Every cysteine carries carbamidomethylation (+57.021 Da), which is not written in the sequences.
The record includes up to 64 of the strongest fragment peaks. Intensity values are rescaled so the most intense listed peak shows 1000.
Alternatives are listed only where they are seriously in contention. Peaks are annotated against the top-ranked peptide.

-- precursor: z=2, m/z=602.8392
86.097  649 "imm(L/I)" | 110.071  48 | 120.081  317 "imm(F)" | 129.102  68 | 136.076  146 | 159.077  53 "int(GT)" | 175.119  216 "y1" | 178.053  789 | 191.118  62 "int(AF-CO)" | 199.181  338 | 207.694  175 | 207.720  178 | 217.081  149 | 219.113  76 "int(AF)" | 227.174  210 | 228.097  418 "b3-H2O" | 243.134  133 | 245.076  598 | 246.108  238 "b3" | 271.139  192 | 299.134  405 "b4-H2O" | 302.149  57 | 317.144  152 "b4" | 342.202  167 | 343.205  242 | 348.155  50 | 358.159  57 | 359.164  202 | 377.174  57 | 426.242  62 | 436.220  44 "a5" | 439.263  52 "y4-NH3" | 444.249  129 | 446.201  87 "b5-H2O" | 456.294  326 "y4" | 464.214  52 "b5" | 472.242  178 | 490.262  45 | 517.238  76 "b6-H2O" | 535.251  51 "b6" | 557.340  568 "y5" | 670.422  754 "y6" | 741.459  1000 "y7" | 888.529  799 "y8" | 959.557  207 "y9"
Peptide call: SGTAFALTPALR (99%)
Modified residues: none; Elemental formula: C54H89N15O16; Precursor mass error: +2.2 ppm; Intensity explained: 61%; Bond coverage: 7 of 11; Protein match: Uncharacterized protein (RAM_41015, A0A9R0P5K5); Organism: Amycolatopsis mediterranei; Observed mass: 1203.664 Da; Stretches of unproven order: S1-T3, P9-L11

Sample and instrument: Species of origin: Amycolatopsis mediterranei S699. Experimental condition: material: cells. The proteins underwent trypsin digestion. Note that the instrument was Q Exactive.